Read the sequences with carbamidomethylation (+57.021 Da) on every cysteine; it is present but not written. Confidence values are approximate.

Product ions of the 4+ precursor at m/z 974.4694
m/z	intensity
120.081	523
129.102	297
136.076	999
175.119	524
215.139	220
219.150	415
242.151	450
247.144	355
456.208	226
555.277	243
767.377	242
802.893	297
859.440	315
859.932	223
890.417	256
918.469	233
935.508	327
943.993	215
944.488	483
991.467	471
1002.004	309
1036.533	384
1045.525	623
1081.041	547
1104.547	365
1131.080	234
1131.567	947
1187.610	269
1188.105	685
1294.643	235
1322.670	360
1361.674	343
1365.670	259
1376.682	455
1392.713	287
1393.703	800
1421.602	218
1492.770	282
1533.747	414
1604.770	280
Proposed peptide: FVSSSSSGAYGGGYGGVLTASDGLLAGN[Deamidated]EKLTMQNLNDR
Confidence: fairly confident
Modifications: deamidation on N28; Chemical formula: C165H260N46O61S; Calculated monoisotopic mass: 3893.8378 Da; Precursor mass error: +2.7 ppm; Bond coverage: 17 of 38; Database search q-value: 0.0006; Order not shown by the fragments: F1-V2, S3-Y14, G23-L24, G27-N28, E29-K30, M33-D38
Peak annotations: {"y1": 175.119, "y7": 890.417, "y8": 991.467, "y9": 1104.547, "y11": 1361.674, "y13": 1533.747, "y13++": 767.377, "y14": 1604.770, "y14++": 802.893, "y15++": 859.440, "y17++": 944.488, "y18++": 1002.004, "y19++": 1045.525, "y20++": 1081.041, "y21++": 1131.567, "y22++": 1188.105, "y25++": 1294.643, "b2": 247.144, "b16": 1421.602, "y19-H2O++": 1036.533, "a2": 219.150, "internal LT": 215.139, "internal LAG": 242.151, "immonium F": 120.081, "immonium Y": 136.076}

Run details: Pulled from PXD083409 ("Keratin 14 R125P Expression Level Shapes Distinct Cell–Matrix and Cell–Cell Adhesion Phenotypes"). Sample origin: Homo sapiens. Digestion of the proteins employed trypsin. MS/MS acquired on Q Exactive HF.